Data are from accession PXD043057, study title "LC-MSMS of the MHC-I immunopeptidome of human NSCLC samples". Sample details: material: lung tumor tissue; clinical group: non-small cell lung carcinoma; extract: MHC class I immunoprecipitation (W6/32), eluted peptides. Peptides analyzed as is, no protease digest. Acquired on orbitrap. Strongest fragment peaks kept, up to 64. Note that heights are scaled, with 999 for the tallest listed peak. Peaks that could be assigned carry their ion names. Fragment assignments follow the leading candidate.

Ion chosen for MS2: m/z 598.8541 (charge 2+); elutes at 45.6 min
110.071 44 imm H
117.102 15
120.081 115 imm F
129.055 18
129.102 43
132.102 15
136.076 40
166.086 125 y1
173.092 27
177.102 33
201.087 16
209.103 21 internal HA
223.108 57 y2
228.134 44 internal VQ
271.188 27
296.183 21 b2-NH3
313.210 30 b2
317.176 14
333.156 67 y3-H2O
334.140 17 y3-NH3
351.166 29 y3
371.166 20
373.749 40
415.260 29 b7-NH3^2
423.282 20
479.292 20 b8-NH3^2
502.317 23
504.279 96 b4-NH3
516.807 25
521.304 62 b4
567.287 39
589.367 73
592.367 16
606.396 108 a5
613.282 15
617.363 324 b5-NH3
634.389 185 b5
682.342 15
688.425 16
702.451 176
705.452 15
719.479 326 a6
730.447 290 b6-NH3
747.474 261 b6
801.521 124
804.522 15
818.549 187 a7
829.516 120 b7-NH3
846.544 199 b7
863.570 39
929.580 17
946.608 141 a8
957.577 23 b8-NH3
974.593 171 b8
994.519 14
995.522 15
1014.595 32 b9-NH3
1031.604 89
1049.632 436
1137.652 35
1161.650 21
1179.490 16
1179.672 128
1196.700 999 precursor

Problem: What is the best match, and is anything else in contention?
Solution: RRHALIVQGF - 99%

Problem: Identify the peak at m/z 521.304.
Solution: It is b4 at m/z 521.304: the first 4 residues (RRHA), charge 1+.

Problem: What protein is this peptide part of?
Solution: General transcription factor 3C polypeptide 3 (GTF3C3, Q9Y5Q9), residues 788 to 797.

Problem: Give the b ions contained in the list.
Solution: b2, b4, b5, b6, b7 and b8.